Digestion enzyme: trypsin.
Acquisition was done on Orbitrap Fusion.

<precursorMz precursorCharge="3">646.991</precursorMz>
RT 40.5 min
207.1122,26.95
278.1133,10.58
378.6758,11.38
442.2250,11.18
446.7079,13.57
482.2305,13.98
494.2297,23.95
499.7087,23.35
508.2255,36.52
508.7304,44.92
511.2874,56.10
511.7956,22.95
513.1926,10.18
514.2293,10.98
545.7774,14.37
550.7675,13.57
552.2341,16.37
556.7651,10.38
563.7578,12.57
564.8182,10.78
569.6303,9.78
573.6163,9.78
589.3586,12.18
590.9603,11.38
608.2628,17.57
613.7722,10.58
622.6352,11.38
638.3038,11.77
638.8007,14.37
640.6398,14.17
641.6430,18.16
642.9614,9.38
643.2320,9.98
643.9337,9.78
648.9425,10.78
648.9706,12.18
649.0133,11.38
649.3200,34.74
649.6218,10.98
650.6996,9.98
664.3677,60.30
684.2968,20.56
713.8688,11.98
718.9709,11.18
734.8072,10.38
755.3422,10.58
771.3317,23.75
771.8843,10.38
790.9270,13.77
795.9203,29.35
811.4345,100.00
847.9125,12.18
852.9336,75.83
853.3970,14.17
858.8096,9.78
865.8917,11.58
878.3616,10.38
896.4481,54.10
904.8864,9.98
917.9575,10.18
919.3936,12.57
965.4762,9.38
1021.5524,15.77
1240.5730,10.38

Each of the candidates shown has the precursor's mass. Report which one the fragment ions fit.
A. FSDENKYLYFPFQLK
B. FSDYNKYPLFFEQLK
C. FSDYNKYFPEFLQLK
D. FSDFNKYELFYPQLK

Best fit: B
Count the b and y ions that match: 2 for A, 10 for B, 6 for C and 2 for D.

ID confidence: 99%
Ions assigned: 664.3677 -> y(5); 811.4345 -> y(6); 1021.5524 -> y(8); 511.2874 -> y(8)++; 852.9336 -> y(13)++; 896.4481 -> y(14)++; 513.1926 -> b(4); 755.3422 -> b(6); 508.2255 -> b(8)++; 638.3038 -> b(10)++; 499.7087 -> b(8)-NH3++; 207.1122 -> a(2); 508.7304 -> b(8)++ M+1; 638.8007 -> b(10)++ M+1